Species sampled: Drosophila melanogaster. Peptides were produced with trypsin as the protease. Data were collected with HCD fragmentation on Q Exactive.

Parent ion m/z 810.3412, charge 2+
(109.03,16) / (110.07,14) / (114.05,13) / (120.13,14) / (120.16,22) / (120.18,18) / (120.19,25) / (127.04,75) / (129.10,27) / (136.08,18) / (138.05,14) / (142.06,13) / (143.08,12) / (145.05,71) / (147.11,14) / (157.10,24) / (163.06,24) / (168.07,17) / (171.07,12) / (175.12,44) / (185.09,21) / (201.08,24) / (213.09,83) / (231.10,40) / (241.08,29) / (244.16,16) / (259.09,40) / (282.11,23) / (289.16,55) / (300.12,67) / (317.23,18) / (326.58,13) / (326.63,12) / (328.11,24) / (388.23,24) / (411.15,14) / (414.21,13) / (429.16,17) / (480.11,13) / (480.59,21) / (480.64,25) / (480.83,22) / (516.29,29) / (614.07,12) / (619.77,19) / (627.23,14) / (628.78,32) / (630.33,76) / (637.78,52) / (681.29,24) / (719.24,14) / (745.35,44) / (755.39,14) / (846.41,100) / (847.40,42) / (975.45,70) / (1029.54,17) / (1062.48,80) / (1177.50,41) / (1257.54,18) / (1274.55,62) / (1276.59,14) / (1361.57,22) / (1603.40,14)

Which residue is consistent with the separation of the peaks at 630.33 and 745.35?
Observed difference: 115.02. Matching residue: aspartate (D). Residue mass: 115.03.

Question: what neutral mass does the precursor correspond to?
1618.668 Da. Working: subtract the proton mass 1.00728 from the m/z, then multiply by 2.

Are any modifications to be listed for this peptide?
No modifications to list.

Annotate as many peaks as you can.
846.41 = y7, 213.09 = int. PD, 1062.48 = y9, 630.33 = y5, 975.45 = y8, 300.12 = int. SPD, 1274.55 = y11, 289.16 = y2, 637.78 = y11 2+, 175.12 = y1, 745.35 = y6, 1177.50 = y10, 231.10 = a2, 259.09 = b2, 628.78 = y11-H2O 2+, 516.29 = y4, 241.08 = b2-H2O, 388.23 = y3, 328.11 = b3-H2O, 157.10 = int. SP-CO, 681.29 = y12 2+, 1361.57 = y12, 185.09 = int. SP, 1257.54 = y11-NH3, 429.16 = int. ESPD, 627.23 = b6-H2O

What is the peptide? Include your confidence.
EESPDSETDNQVNR 0.99

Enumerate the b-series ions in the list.
b2.

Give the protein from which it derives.
DNA repair protein XRCC1 (XRCC1, Q9UB07), residues 175 to 188.